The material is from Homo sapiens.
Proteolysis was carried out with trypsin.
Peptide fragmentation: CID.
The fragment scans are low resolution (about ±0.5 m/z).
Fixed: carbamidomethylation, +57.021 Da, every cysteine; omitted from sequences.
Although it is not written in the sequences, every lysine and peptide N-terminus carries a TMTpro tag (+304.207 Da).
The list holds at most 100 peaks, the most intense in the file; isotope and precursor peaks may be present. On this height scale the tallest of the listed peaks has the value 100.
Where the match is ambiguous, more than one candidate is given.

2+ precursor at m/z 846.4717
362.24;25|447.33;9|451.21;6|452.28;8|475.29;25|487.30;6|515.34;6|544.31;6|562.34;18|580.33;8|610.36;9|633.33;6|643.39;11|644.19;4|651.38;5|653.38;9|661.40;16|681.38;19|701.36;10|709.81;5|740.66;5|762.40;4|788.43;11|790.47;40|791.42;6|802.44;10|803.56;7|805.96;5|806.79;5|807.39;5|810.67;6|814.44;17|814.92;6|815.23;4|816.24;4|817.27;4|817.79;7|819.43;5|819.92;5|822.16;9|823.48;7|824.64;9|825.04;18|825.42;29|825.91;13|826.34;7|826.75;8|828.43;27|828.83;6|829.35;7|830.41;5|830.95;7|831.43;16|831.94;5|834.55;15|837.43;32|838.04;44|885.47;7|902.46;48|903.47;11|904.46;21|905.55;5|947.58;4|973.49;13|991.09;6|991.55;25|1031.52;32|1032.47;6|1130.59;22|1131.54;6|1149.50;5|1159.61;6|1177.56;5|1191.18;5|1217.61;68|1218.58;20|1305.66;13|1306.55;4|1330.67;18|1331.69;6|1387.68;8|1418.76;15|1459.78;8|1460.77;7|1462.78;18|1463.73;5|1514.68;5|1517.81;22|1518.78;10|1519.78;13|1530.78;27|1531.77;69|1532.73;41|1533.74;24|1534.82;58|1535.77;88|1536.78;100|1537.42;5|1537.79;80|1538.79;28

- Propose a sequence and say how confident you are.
  #1 GISVENSWQIVR | 0.99

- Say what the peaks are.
  y4 (515.34) | y5 (701.36) | y6 (788.43) | y7 (902.46) | y8 (1031.52) | y9 (1130.59) | y10 (1217.61) | y11 (1330.67) | b1 (362.24) | b2 (475.29) | b3 (562.34) | b4 (661.40) | b5 (790.47) | b6 (904.46) | b7 (991.55) | b8 (1177.56) | b9 (1305.66) | b10 (1418.76) | b11 (1517.81) | y7-NH3 (885.47) | b3-H2O (544.31) | b4-H2O (643.39) | b7-H2O (973.49) | b8-H2O (1159.61) | a2 (447.33) | a4 (633.33) | a5 (762.40) | p-H2O++ (837.43) | b5 13C (791.42) | y7 13C (903.47) | b6 13C (905.55) | y8 13C (1032.47) | y9 13C (1131.54) | y10 13C (1218.58) | b9 13C (1306.55) | y11 13C (1331.69) | b11 13C (1518.78)

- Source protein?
  PX domain-containing protein kinase-like protein (PXK, Q7Z7A4), residues 43 to 54.

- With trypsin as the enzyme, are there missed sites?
  The peptide contains none.